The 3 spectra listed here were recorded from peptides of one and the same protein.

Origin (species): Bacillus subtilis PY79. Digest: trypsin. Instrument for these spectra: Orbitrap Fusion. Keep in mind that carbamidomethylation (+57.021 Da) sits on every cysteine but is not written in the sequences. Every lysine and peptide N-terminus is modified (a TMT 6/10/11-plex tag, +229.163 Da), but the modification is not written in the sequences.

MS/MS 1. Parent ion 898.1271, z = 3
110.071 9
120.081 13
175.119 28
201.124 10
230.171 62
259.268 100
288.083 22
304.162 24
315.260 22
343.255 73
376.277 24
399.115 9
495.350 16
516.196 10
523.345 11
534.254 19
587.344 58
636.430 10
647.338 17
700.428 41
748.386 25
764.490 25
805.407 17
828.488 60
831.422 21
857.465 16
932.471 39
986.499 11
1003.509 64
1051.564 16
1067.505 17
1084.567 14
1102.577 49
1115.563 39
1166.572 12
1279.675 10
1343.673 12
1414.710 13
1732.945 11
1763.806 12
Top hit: IPM[Oxidation]LQNGDIDAIVATM[Oxidation]TITEER
Posterior probability: 0.99
Labelled peaks: b1 = 343.255, y9-CH4SO = 1003.509, tag ion = 230.171, b5 = 828.488, b3 = 587.344, y10-CH4SO = 1102.577, b4 = 700.428, y8-CH4SO = 932.471, y1 = 175.119, y6 = 748.386, b5-CH4SO = 764.490, y2 = 304.162, a1 = 315.260, y7-CH4SO = 831.422, y4 = 534.254, y9 = 1067.505, y5 = 647.338, y10 = 1166.572, b3-CH4SO = 523.345, b4-CH4SO = 636.430

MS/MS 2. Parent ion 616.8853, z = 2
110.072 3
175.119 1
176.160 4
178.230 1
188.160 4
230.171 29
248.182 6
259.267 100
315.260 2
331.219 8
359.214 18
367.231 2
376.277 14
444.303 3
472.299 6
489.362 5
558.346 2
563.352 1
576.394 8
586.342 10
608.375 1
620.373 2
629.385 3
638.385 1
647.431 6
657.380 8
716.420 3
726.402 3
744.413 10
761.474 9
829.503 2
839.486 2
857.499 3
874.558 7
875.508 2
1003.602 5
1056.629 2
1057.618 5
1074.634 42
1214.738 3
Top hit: EINASLK
Posterior probability: 0.99
Labelled peaks: tag ion = 230.171, b1 = 359.214, y1 = 376.277, b3 = 586.342, b5 = 744.413, y5 = 761.474, a1 = 331.219, y3 = 576.394, b4 = 657.380, y6 = 874.558, b2 = 472.299, y4 = 647.431, y2 = 489.362, a4 = 629.385, a2 = 444.303, b6 = 857.499, a5 = 716.420, b5-H2O = 726.402, b6-H2O = 839.486, a6 = 829.503, a3 = 558.346, p-NH3++ = 608.375

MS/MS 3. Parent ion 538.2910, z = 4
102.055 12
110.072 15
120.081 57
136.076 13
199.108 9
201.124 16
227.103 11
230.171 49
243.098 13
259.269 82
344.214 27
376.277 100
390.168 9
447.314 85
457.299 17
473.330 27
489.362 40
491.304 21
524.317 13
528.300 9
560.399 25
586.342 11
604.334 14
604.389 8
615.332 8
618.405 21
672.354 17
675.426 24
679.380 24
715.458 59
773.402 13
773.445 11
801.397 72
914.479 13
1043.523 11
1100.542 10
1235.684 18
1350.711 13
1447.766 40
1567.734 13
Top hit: NPSSGEIEGFDIDIAK
Posterior probability: 0.99
Labelled peaks: y1 = 376.277, y2 = 447.314, b6 = 801.397, imm. F = 120.081, tag ion = 230.171, b1 = 344.214, y3 = 560.399, y4 = 675.426, b5 = 672.354, a6 = 773.402, b7 = 914.479, imm. E = 102.055, b8 = 1043.523, b9 = 1100.542, b3 = 528.300, b4 = 615.332

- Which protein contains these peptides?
  ABC transporter glutamine-binding protein GlnH (glnH, O34563).

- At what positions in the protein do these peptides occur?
  NPSSGEIEGFDIDIAK (63-78), IPMLQNGDIDAIVATMTITEER (102-123), EINASLK (245-251).

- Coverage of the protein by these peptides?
  Coverage by residue: 45 of 273 (16%).